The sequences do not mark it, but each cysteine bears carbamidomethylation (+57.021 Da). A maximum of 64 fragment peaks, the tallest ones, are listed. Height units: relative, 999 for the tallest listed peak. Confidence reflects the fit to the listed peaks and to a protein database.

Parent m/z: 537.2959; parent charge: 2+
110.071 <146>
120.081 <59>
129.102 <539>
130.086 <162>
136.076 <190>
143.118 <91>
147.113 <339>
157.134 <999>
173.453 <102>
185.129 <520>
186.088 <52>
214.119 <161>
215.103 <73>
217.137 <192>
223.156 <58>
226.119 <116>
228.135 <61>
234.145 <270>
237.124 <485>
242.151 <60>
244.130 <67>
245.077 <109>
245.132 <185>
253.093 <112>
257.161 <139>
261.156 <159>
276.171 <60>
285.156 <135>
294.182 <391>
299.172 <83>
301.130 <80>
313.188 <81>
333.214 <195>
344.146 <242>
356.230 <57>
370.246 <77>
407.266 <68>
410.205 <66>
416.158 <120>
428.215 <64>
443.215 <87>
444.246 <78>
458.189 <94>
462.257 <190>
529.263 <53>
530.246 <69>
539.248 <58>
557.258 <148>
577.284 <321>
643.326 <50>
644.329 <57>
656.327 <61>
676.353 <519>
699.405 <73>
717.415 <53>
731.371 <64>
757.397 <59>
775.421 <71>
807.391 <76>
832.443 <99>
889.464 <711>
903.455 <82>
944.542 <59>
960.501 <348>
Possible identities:
1) LAGGVVDEVSK (prob. 99%)
Modifications: none
Intensity explained: 61%
Bonds covered: 10 of 10
From protein: Asp23/Gls24 family envelope stress response protein (HMPREF0397_1889, D5RFA4)
Location: 40-50
Organism: Fusobacterium nucleatum
Measured neutral mass: 1072.577 Da
Order taken from the database: none
Ions assigned:
110.071 <146> [?]
120.081 <59> [?]
129.102 <539> [y1-H2O]
130.086 <162> [y1-NH3]
136.076 <190> [?]
143.118 <91> [?]
147.113 <339> [y1]
157.134 <999> [a2]
173.453 <102> [?]
185.129 <520> [b2]
186.088 <52> [internal-AGG]
214.119 <161> [internal-GGV]
215.103 <73> [internal-VD]
217.137 <192> [?]
223.156 <58> [?]
226.119 <116> [?]
228.135 <61> [?]
234.145 <270> [y2]
237.124 <485> [?]
242.151 <60> [b3]
244.130 <67> [?]
245.077 <109> [internal-DE]
245.132 <185> [?]
253.093 <112> [?]
257.161 <139> [?]
261.156 <159> [?]
276.171 <60> [?]
285.156 <135> [internal-AGGV]
294.182 <391> [?]
299.172 <83> [b4]
301.130 <80> [?]
313.188 <81> [internal-GGVV]
333.214 <195> [y3]
344.146 <242> [internal-VDE]
356.230 <57> [?]
370.246 <77> [?]
407.266 <68> [?]
410.205 <66> [?]
416.158 <120> [?]
428.215 <64> [?]
443.215 <87> [internal-VVDE]
444.246 <78> [y4-H2O]
458.189 <94> [?]
462.257 <190> [y4]
529.263 <53> [?]
530.246 <69> [?]
539.248 <58> [?]
557.258 <148> [?]
577.284 <321> [y5]
643.326 <50> [?]
644.329 <57> [?]
656.327 <61> [?]
676.353 <519> [y6]
699.405 <73> [?]
717.415 <53> [?]
731.371 <64> [?]
757.397 <59> [?]
775.421 <71> [y7]
807.391 <76> [?]
832.443 <99> [y8]
889.464 <711> [y9]
903.455 <82> [?]
944.542 <59> [?]
960.501 <348> [y10]
Looks chimeric with: KNIETLINK, charge 2, m/z 536.82; its peaks: 261.156 y2 | 356.230 b3 | 699.405 b6 | 717.415 y6 | 944.542 y8

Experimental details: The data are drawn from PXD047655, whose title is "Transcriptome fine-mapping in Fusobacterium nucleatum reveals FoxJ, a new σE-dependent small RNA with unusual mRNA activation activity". The sample is from Fusobacterium nucleatum subsp. nucleatum ATCC 23726. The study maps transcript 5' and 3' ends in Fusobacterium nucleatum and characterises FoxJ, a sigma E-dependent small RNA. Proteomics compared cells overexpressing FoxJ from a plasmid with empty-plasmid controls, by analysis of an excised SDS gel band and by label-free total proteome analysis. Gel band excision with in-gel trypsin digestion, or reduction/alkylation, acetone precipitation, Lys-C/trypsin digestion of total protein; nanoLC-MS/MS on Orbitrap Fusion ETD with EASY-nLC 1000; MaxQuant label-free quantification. Conditions of this sample: strain: ATCC 23726; material: cells; genome: NZ_CP028109.1. Proteolysis: trypsin. Fragmentation by HCD; spectra measured on Orbitrap Fusion.